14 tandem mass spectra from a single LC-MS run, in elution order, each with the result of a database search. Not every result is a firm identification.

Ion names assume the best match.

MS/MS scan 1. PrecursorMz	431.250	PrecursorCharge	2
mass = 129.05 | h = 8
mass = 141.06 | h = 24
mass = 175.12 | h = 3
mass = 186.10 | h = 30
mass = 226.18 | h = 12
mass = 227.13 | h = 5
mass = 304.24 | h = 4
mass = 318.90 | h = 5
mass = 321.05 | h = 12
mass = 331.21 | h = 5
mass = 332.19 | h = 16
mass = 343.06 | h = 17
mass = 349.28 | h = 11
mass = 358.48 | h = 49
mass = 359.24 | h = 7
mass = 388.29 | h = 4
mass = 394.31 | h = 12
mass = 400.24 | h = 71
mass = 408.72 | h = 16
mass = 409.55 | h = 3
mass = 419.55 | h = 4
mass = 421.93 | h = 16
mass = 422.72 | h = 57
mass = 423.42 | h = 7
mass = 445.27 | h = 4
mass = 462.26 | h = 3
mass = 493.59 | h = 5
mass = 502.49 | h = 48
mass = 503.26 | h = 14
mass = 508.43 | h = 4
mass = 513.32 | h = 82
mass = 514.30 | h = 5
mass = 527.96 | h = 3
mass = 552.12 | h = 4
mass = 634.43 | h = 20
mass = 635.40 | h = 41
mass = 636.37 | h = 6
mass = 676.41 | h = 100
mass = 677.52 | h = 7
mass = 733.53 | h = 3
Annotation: y1 175.12, b1 186.10, a2 321.05, b2-18 331.21, b2-17 332.19, y3 343.06, b2 349.28, y4 400.24, p-18^2 422.72, b3-17 445.27, b3 462.26, y5 513.32, y5 M+1 514.30, y6 676.41, y6 M+1 677.52
Proposed peptide: [Carbamidomethyl]-KYLGPAR - 65%; K[Carbamidomethyl]YLGPAR - 25%
Observed mass: 860.485 Da

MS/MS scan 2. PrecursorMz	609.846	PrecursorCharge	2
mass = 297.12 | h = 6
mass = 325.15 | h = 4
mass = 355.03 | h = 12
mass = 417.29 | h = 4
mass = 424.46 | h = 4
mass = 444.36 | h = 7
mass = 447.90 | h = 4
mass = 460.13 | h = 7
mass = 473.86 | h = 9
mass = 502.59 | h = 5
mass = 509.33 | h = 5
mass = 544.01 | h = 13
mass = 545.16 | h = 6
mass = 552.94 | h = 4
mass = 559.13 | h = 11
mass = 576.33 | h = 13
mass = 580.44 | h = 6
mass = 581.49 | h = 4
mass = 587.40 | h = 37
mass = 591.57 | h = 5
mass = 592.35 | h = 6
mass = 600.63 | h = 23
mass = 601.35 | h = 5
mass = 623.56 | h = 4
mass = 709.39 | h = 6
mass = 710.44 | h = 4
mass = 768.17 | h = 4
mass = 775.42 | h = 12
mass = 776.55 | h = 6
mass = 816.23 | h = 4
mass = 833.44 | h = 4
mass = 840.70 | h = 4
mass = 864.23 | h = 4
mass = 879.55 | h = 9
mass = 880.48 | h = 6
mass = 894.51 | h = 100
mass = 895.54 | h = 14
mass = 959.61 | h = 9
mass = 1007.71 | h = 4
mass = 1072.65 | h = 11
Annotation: b3 325.15, y4 444.36, y8^2 447.90, y10-18^2 544.01, y10^2 552.94, p-18^2 600.63, b7 775.42, b7 M+1 776.55, y8 894.51, y8 M+1 895.54, b9 959.61, y9 1007.71, b10 1072.65
Proposed peptide: [Carbamidomethyl]-GPIPTHDLALK - 65%; something unlisted - 35%
Observed mass: 1217.677 Da

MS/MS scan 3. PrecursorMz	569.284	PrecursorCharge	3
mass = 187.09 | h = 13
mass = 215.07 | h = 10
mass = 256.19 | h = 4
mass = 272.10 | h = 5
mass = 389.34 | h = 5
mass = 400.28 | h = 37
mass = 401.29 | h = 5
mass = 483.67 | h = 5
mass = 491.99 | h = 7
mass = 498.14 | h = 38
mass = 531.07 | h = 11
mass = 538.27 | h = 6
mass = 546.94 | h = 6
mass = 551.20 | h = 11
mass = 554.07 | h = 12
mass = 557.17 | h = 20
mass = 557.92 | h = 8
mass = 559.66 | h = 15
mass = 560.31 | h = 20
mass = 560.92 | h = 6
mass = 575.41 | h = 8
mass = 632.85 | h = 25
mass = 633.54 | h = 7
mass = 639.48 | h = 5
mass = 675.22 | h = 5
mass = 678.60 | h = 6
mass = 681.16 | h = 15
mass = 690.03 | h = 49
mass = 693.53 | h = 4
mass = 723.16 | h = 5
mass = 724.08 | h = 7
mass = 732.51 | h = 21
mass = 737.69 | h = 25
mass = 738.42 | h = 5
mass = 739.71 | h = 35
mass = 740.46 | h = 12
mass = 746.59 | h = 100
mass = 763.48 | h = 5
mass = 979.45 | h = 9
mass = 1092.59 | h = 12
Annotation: a2 187.09, b2 215.07, y6^2 389.34, y3 400.28, y3 M+1 401.29, y12^3 498.14, y13^3 531.07, b5 557.17, y9^2 575.41, y10^2 632.85, y11-18^2 or y11-17^2 681.16, y11^2 690.03, b12-18^2 693.53, y12-18^2 or y12-17^2 737.69, y12^2 746.59
Proposed peptide: DVLNN[Deamidated]DKEVYDPRK - 95%
Observed mass: 1704.830 Da

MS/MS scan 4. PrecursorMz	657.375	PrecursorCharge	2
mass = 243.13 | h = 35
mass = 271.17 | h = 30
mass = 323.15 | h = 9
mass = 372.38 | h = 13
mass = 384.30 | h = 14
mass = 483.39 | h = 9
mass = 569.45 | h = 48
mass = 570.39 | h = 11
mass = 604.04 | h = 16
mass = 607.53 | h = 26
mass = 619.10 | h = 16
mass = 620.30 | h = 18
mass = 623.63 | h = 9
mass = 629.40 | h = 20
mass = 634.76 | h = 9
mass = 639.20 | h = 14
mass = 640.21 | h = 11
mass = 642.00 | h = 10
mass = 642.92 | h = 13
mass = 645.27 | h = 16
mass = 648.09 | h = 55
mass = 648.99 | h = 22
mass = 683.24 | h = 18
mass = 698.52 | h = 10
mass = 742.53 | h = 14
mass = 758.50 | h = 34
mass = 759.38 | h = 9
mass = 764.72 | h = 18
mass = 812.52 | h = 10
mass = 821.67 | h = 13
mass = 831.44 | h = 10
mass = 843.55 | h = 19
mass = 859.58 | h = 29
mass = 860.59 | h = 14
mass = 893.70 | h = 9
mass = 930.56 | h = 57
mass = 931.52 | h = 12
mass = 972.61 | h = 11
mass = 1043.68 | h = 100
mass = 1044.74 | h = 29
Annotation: a2 243.13, b2 271.17, y3 372.38, b3 384.30, y4-17 483.39, y5 629.40, p-18^2 648.09, y6 742.53, y7 843.55, y8 930.56, y8 M+1 931.52, y9 1043.68, y9 M+1 1044.74
Proposed peptide: [Carbamidomethyl]-NVLSTLEQPKK - 60%; something unlisted - 40%
Observed mass: 1312.735 Da

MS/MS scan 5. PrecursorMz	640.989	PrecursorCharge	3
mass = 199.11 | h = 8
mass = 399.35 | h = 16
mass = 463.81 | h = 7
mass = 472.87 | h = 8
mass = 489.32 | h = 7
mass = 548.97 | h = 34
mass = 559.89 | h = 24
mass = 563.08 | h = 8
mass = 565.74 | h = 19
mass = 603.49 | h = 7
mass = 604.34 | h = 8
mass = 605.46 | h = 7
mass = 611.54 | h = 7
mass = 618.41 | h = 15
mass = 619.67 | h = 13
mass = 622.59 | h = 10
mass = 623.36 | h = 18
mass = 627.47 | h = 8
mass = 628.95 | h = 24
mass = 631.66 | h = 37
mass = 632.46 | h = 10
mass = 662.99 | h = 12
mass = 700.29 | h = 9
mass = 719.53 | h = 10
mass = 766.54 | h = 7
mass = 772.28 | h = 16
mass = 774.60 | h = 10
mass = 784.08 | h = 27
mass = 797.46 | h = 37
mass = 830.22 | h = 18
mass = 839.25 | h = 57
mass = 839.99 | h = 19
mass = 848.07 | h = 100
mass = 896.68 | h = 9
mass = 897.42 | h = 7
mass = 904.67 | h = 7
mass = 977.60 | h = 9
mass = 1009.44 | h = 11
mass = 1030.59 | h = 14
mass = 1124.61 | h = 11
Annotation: a2 199.11, y7^2 399.35, y8-18^2 463.81, y8^2 472.87, b8^2 489.32, b9^2 563.08, y14^3 565.74, y15^3 603.49, b10^2 611.54, y10-18^2 618.41, y10^2 627.47, y11^2 662.99, y6 700.29, y12^2 719.53, y13^2 784.08, y7 797.46, y14^2 848.07, y15^2 904.67, b8 977.60, b9 1124.61
Proposed peptide: LIQELAH[Carbamidomethyl]DFPTGTHER - 60%; LIQELAHD[Carbamidomethyl]FPTGTHER - 15%; something unlisted - 25%
Observed mass: 1919.945 Da

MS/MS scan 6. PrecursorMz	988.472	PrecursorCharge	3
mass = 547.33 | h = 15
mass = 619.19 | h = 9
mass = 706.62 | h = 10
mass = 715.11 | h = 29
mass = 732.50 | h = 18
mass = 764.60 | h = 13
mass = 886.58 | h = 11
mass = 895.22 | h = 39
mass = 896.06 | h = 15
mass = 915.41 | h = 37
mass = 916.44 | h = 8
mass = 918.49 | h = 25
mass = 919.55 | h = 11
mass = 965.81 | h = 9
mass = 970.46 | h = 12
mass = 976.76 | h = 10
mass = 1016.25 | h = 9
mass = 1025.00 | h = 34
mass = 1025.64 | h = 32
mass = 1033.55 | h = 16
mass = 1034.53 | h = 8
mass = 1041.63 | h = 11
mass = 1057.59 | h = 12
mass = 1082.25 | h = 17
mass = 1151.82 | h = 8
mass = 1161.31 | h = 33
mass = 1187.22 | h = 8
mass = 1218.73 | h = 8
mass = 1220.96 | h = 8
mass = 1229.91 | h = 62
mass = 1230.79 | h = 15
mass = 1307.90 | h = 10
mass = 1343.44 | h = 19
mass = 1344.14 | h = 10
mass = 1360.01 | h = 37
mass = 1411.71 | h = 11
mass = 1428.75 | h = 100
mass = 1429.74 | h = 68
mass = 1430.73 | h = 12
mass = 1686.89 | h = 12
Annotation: y17^3 619.19, y14^2 732.50, y9-18 886.58, b8 915.41, b8 M+1 916.44, y18^2 976.76, y19-18^2 1016.25, y19^2 1025.00, y10 1041.63, y20^2 1082.25, y22-18^2 1151.82, y22^2 1161.31, y23^2 1229.91, b25^2 1360.01
Proposed peptide: [Carbamidomethyl]-GVEYHSANPPLYDSSTFHQTSLGGDVK - 30%; GVEYH[Carbamidomethyl]SANPPLYDSSTFHQTSLGGDVK - 5%; something unlisted - 65%
Observed mass: 2962.394 Da

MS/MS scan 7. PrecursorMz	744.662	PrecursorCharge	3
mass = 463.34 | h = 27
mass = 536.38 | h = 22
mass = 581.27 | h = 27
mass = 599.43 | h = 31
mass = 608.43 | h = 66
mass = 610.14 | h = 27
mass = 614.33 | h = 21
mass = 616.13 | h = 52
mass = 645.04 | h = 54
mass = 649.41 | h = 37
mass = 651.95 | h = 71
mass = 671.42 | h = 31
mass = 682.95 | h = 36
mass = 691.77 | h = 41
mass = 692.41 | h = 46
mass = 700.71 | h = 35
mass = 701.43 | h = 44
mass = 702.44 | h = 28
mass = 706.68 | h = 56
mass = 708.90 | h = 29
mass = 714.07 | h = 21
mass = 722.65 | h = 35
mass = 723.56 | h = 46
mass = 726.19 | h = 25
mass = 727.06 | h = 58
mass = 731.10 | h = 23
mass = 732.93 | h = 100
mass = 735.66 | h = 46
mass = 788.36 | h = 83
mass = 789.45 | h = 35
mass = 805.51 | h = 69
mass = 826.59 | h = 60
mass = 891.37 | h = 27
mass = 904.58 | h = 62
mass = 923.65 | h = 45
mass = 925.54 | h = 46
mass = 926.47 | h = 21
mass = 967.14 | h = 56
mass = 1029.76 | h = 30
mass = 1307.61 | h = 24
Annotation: y7^2 463.34, b5 581.27, y10^2 599.43, y15-18^3 610.14, y4 614.33, y15^3 616.13, y12^2 671.42, y17^3 682.95, y5 701.43, y18^3 706.68, b13-18^2 714.07, y6 788.36, y6 M+1 789.45, y14^2 826.59, b7 or b16^2 891.37, y15^2 923.65, y7 925.54, y7 M+1 926.47, y16^2 967.14, b18^2 1029.76, b12 1307.61
Proposed peptide: DALSH[Carbamidomethyl]YFGSSGQHSSYFER - 75%; [Carbamidomethyl]-DALSHYFGSSGQHSSYFER - 10%
Observed mass: 2230.964 Da

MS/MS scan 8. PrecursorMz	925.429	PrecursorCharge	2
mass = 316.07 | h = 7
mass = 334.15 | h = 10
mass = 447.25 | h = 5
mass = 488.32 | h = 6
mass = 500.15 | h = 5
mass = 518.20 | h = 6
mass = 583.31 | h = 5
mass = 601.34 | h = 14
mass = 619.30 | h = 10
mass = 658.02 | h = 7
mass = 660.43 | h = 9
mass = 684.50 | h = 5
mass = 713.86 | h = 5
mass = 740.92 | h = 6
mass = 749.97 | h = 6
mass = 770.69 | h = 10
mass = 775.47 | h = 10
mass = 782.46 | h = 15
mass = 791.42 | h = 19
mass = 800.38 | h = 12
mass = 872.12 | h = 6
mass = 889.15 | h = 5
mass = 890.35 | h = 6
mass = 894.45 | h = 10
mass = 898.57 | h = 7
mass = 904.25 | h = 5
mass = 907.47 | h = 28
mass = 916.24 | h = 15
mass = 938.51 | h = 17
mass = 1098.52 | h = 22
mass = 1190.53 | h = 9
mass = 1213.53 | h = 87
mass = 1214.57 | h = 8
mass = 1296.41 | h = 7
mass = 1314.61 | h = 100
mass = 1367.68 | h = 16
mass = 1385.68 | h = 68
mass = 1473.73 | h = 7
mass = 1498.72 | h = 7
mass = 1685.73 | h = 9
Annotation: b3-18 334.15, b4-18 447.25, y4 488.32, b5-18 518.20, b6-18 619.30, y11^2 658.02, y6 660.43, y12-18^2 684.50, y13-18^2 740.92, y13^2 749.97, y7 775.47, y14-18^2 791.42, y14^2 800.38, b8-18 894.45, p-18^2 916.24, y8 938.51, y9 1098.52, b10 1190.53, y10 1213.53, y10 M+1 1214.57, y11 1314.61, y12-18 1367.68, y12 1385.68, b13-18 1473.73, y13 1498.72, b15-18 1685.73
Proposed peptide: YSTIATN[Deamidated]C[Carbamidomethyl]YDTAEVIK - 99%
Observed mass: 1848.843 Da

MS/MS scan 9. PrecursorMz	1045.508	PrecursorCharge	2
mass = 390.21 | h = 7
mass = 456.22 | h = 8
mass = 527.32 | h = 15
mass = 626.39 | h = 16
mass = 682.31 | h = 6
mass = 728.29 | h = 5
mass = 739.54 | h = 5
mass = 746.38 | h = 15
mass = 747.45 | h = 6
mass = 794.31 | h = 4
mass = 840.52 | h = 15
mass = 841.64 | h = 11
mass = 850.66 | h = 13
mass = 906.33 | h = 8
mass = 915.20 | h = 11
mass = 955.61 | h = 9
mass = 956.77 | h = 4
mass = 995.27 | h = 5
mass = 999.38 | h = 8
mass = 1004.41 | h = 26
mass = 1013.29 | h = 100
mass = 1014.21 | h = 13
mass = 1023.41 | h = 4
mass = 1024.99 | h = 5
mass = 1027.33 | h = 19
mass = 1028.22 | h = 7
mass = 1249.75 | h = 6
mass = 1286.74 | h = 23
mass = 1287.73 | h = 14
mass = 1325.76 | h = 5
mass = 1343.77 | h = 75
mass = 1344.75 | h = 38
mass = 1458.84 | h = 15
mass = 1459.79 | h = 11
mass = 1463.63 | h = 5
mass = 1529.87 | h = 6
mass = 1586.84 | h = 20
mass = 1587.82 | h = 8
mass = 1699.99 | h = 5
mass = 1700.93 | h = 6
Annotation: b3 390.21, y4 456.22, y5 527.32, y6 626.39, b7-18 728.29, y7 739.54, b7 746.38, b7 M+1 747.45, y8 840.52, y17^2 850.66, y18^2 915.20, y9 955.61, y9 M+1 956.77, b12 1249.75, y12 1286.74, y12 M+1 1287.73, y13-18 1325.76, y13 1343.77, y13 M+1 1344.75, y14 1458.84, y14 M+1 1459.79, b14 1463.63, y15 1529.87, y16 1586.84, y16 M+1 1587.82, y17 1699.99, y17 M+1 1700.93
Proposed peptide: M[Oxidation]LELGADGPSFDTIVASGHR isolated at M+1 - 99%
Observed mass: 2089.001 Da (M+1 peak)

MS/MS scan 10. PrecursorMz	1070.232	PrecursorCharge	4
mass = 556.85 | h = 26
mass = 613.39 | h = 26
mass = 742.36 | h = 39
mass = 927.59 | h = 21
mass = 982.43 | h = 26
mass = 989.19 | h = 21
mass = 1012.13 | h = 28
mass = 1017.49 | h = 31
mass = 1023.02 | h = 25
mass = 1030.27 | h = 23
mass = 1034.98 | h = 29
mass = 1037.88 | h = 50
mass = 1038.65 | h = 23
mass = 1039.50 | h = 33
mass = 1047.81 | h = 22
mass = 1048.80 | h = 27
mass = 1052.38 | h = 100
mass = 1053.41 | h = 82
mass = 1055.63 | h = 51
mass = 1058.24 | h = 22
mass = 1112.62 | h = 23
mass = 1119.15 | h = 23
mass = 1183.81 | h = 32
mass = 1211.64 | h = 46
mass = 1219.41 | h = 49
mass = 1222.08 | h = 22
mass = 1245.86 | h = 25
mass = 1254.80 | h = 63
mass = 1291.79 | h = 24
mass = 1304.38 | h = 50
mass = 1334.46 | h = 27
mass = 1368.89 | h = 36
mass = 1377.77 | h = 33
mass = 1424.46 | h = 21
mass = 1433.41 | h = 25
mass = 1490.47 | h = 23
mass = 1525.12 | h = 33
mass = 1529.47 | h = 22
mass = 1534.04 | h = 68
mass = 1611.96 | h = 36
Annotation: b11^2 556.85, b6 613.39, b7 742.36, b9 927.59, b10 1055.63, b11 1112.62, y19^2 1119.15, y20^2 1183.81, b12 1211.64, y21^2 1219.41, y22-18^2 1245.86, y22^2 1254.80, y23^2 1304.38, y24^2 1368.89, y38^3 or b38^3 1377.77, y25-18^2 1424.46, y25^2 1433.41, b28-18^2 or y26^2 1490.47, y27^2 1534.04
Proposed peptide: M[Oxidation]AD[Dehydrated]AILEGQQGVSDEEVAAEQNIDLDEKEKSEETEATEE - 20%; M[Oxidation]ADAILE[Dehydrated]GQQGVSDEEVAAEQNIDLDEKEKSEETEATEE - 10%; something unlisted - 70%
Observed mass: 4276.899 Da

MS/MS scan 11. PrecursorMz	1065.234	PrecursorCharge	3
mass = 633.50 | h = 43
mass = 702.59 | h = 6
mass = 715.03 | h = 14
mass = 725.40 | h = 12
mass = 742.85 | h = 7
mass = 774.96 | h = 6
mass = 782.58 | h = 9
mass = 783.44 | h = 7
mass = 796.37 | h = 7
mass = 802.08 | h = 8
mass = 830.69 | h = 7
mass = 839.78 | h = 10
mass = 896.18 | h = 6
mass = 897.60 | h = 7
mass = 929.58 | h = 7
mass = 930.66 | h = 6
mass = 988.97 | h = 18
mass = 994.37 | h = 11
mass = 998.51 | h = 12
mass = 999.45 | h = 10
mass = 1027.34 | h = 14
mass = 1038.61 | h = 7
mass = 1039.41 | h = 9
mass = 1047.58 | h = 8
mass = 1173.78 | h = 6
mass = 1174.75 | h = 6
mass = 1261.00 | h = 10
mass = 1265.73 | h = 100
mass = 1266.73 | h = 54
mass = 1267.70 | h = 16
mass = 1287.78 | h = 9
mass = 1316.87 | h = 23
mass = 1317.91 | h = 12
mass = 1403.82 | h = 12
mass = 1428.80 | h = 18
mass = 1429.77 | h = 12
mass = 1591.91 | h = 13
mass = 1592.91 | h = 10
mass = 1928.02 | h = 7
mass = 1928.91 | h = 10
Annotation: y12^2 633.50, y13^2 715.03, y6 725.40, y8 897.60, b8 929.58, y26^3 994.37, y9 998.51, y27^3 1027.34, b10 1173.78, y22^2 1261.00, y12 1265.73, y12 M+1 1266.73, y13 1428.80, y13 M+1 1429.77, y14 1591.91, y14 M+1 1592.91, b16 1928.02, b16 M+1 1928.91
Proposed peptide: IVSFLIKQDEISEVYYPGLTTAHLEQAK isolated at M+1 - 80%; IVSFLIKQDEISEVYYPGLTATHLEQAK isolated at M+1 - 10%; something unlisted - 10%
Observed mass: 3192.680 Da (M+1 peak)

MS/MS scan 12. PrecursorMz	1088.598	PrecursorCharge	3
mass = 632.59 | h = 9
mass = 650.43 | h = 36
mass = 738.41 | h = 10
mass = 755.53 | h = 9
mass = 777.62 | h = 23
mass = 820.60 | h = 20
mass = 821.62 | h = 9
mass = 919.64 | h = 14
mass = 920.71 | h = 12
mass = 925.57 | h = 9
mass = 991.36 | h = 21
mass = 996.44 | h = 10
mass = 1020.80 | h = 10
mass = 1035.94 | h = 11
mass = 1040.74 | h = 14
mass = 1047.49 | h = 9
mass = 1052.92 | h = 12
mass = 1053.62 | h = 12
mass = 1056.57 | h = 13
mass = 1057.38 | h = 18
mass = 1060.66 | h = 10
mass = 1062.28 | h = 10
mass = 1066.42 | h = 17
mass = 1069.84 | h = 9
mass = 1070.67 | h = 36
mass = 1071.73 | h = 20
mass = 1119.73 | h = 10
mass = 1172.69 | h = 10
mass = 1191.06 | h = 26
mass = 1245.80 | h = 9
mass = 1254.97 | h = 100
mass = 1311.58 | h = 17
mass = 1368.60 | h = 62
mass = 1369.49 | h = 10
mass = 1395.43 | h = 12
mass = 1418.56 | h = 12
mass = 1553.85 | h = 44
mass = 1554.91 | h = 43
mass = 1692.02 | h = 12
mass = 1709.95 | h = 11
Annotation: y6 650.43, b7-17 738.41, b7 755.53, y15^2 777.62, y8 820.60, y8 M+1 821.62, y9 919.64, y18-18^2 925.57, y19^2 991.36, y20^2 1040.74, a11 1056.57, y11 1119.73, b23^2 1172.69, y23^2 1191.06, y25-18^2 1245.80, y25^2 1254.97, y26^2 1311.58, y27^2 1368.60, y15 1553.85, y15 M+1 1554.91, b17 1709.95
Proposed peptide: INSNVNIGANSVVLQSVPSYSTVVGIPGHIVK isolated at M+1 - 80%; something unlisted - 20%
Observed mass: 3262.772 Da (M+1 peak)

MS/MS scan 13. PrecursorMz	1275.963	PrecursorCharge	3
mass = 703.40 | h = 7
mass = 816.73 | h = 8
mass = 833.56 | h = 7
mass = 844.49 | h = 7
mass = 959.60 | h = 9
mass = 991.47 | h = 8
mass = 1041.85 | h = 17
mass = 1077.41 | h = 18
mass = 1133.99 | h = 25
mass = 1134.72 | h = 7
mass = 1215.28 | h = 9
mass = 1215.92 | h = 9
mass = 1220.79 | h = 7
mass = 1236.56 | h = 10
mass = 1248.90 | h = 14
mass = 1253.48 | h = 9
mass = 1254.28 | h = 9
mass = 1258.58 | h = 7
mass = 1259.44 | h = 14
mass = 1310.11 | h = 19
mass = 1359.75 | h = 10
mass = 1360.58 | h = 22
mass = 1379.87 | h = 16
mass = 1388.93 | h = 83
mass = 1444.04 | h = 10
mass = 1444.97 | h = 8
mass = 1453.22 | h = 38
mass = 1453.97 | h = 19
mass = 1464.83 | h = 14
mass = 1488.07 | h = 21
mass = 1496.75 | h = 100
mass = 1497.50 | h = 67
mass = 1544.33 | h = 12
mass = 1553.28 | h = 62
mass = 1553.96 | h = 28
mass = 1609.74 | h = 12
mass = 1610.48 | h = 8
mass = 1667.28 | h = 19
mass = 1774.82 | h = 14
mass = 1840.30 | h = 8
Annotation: b6-17 703.40, b7 833.56, y8 844.49, y9 959.60, y18^2 991.47, y19^2 1041.85, y20^2 1077.41, y21^2 1133.99, y22^2 1215.92, y23^2 1259.44, y24^2 1310.11, y25^2 1360.58, y26-18^2 1379.87, y26^2 1388.93, y27^2 1453.22, y28^2 1496.75, y29-18^2 1544.33, y29^2 1553.28, y30^2 1609.74, y31^2 1667.28, y33^2 1774.82, b34^2 1840.30
Proposed peptide: YLSENLLSEGTTSYLATTM[Oxidation]TQ[Deamidated]STDKIDNALTNIAK isolated at M+1 - 50%; YLSENLLSEGTTSYLATTM[Oxidation]TQSTDKIDN[Deamidated]ALTNIAK isolated at M+1 - 20%; YLSENLLSEGTTSYLATTM[Oxidation]TQSTDKIDNALTN[Deamidated]IAK isolated at M+1 - 20%
Observed mass: 3824.867 Da (M+1 peak)

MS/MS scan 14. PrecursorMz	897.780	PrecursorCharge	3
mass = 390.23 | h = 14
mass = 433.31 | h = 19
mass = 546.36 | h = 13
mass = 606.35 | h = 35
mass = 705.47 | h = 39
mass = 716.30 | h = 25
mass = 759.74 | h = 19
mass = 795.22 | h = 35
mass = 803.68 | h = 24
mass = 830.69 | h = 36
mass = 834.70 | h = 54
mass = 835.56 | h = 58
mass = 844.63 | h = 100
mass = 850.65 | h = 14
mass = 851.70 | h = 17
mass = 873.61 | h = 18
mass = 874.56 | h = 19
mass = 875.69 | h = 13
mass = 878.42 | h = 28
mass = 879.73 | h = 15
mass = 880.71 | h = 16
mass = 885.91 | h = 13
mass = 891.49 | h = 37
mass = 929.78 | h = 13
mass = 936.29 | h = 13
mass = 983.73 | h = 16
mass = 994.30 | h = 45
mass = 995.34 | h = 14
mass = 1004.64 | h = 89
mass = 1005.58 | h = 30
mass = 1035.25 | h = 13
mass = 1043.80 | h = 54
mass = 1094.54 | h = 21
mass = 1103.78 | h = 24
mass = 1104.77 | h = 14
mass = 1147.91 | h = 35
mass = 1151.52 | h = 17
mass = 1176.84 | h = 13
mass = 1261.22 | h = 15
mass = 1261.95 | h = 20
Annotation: y3 390.23, b3 433.31, b4 546.36, y5 606.35, y6 705.47, b11^2 or y19^3 716.30, b12^2 759.74, b13^2 795.22, y7 834.70, b14-18^2 835.56, b14^2 844.63, y8-18 873.61, y8-17 874.56, y8-17 M+1 875.69, y16^2 878.42, y8 891.49, b16^2 929.78, b17^2 994.30, y9 1004.64, y9 M+1 1005.58, b18^2 1043.80, b19^2 1094.54, y10 1103.78, y10 M+1 1104.77, b20^2 1151.52
Proposed peptide: [Carbamidomethyl]-FLDLFDKHELDSAVIGEVTDTNR - 70%; something unlisted - 30%
Observed mass: 2690.318 Da

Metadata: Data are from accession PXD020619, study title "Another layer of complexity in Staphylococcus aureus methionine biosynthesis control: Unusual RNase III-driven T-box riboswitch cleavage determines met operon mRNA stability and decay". This one is from Staphylococcus aureus subsp. aureus str. Newman. Recorded for this sample: strain: Newman; material: cells; medium: chemically defined medium without methionine; treatment: methionine addition after methionine deprivation; dose: 10 mM methionine; time: 60 min after methionine addition; method: Orbitrap Elite, label-free. Peptides were produced with trypsin as the protease. Peptide fragmentation: CID. Low-resolution MS/MS; allow 0.5 m/z on fragment masses.